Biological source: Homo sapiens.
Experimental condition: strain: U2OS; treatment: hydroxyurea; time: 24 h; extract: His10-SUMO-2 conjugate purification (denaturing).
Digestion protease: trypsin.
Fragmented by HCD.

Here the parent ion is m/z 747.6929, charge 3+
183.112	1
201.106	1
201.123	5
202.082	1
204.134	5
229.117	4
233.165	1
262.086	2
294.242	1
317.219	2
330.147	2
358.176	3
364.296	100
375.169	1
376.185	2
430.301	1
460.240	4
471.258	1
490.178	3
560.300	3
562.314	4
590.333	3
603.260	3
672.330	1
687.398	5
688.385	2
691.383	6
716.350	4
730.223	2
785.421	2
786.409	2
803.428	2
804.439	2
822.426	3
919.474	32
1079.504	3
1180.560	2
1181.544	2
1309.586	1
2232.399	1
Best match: EVFLSNLEETC[+57.0215]PMTC[+57.0215]ILGK
Confidence: almost certain
PTMs: carbamidomethylation on C11 and carbamidomethylation on C15
Intensity explained: 43%
Neutral mass: 2240.057 Da
Explained peaks:
204.134 y2 +GK
317.219 y3 +L
430.301 y4 +I
590.333 y5 +C[+57.0215]
691.383 y6 +T
822.426 y7 +M
919.474 y8 +P
460.240 y8++
1079.504 y9 +C[+57.0215]
1180.560 y10 +T
1309.586 y11 +E
229.117 b2 +EV
376.185 b3 +F
803.428 b7
358.176 b3-H2O
471.258 b4-H2O
672.330 b6-H2O
785.421 b7-H2O
786.409 b7-NH3
201.123 a2
330.147 int. PMT
375.169 int. TC[+57.0215]I
490.178 int. TC[+57.0215]PM
603.260 int. PMTC[+57.0215]I
716.350 int. PMTC[+57.0215]IL